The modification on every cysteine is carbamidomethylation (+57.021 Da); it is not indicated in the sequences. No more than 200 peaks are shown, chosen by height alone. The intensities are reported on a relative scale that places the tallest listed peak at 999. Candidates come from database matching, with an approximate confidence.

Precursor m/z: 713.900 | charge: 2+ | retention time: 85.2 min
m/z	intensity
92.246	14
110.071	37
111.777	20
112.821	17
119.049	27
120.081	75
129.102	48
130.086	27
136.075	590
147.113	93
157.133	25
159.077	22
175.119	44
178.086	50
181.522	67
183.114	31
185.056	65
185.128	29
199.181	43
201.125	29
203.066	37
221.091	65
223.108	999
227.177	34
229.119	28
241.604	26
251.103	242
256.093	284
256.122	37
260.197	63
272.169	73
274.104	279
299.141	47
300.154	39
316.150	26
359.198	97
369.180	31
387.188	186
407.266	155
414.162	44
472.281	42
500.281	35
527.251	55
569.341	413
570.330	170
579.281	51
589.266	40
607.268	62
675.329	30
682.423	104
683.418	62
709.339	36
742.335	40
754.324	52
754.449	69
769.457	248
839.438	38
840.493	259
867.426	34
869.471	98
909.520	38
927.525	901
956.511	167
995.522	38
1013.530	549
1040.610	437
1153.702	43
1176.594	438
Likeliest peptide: DSALLSASLPLSPR (0.99)
Modifications: none
Molecular formula: C62H107N17O21
Theoretical neutral mass: 1425.7827 Da
Explained intensity: 42%
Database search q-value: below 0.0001
Protein: AP2 domain transcription factor AP2XII-4 (AP2XII4, A0A125YU40)
Residues: 1731-1744
Measured neutral mass: 1425.785 Da
Stretches of unproven order: D1-S2, P10-S12
Ion assignments: 175.12 = y1, 272.17 = y2, 569.34 = y5, 682.42 = y6, 769.46 = y7, 840.49 = y8, 927.53 = y9, 1040.61 = y10, 1153.70 = y11, 203.07 = b2, 274.10 = b3, 387.19 = b4, 909.52 = y9-H2O, 185.06 = b2-H2O, 256.09 = b3-H2O, 369.18 = b4-H2O, 157.13 = AL-CO internal, 159.08 = SA internal, 183.11 = LS-H2O internal, 185.13 = AL internal, 199.18 = LL-CO internal, 201.13 = LS internal, 227.18 = LL internal
Another precursor seems to contribute: SYYGSDALYFLK, charge 2, m/z 713.85; its peaks: 147.11 = y1, 251.10 = b2, 260.20 = y2, 407.27 = y3, 570.33 = y4, 683.42 = y5, 754.45 = y6, 869.47 = y7, 956.51 = y8, 1013.53 = y9, 1176.59 = y10

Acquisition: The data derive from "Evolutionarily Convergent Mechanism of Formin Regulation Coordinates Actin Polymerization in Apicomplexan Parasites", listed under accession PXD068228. This sample is of Toxoplasma gondii ME49 origin. The sample: strain: ME49; extract: in-gel tryptic digest. Proteolysis: trypsin. Instrument for these spectra: Orbitrap Eclipse.